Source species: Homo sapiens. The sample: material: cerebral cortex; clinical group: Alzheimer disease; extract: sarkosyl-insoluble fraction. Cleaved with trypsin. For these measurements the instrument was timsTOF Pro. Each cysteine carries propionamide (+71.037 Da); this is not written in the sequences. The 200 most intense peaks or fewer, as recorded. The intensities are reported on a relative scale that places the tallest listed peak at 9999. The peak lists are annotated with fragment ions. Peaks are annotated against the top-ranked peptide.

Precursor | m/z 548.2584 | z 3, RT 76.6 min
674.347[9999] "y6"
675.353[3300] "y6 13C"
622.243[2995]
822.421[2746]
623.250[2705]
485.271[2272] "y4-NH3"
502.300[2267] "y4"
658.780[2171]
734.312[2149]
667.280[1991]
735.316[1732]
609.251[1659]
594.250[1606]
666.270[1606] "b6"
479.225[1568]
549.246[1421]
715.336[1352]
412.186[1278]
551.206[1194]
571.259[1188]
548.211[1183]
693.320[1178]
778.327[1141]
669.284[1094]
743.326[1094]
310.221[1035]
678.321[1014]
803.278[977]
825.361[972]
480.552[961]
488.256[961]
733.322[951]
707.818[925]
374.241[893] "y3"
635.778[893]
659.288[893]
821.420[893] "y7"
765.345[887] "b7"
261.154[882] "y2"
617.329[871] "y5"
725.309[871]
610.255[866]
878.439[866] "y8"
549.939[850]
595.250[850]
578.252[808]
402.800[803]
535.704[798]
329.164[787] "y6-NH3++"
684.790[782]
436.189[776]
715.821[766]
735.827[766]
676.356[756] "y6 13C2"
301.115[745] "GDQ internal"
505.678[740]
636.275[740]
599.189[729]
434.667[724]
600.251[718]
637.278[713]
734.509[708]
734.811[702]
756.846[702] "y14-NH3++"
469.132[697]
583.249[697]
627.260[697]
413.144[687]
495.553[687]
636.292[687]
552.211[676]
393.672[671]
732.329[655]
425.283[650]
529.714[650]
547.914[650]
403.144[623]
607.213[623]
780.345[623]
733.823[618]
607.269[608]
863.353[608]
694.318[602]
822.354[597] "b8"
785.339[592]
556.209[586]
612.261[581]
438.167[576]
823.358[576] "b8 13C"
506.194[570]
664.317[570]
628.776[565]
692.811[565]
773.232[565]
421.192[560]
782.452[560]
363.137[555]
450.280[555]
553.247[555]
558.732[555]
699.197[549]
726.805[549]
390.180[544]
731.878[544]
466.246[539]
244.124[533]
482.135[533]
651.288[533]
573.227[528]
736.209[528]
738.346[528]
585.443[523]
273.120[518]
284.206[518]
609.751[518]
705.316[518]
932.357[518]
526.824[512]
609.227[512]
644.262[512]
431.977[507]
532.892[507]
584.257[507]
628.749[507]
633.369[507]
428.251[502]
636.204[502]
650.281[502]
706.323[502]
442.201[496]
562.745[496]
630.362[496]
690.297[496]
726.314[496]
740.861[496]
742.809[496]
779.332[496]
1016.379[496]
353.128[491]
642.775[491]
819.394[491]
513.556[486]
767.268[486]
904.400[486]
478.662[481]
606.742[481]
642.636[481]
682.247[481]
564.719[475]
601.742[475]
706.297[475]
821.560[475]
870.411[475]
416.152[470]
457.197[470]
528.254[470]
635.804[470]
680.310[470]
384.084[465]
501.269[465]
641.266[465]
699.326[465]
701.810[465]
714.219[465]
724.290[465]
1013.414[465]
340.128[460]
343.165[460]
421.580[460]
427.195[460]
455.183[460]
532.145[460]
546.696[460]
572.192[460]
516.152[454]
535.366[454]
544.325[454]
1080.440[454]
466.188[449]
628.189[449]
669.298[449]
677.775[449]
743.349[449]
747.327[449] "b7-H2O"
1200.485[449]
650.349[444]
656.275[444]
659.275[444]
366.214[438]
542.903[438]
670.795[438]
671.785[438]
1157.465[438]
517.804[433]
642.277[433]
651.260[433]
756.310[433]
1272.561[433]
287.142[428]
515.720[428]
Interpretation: LTIVDAVGFGDQINK + an iron(III) ion in place of three protons (+52.911 Da) (site open) (strong)
Protein match: Septin-8 (SEPTIN8, Q92599)
Position in protein: 99-113
Neutral mass: 1641.753 Da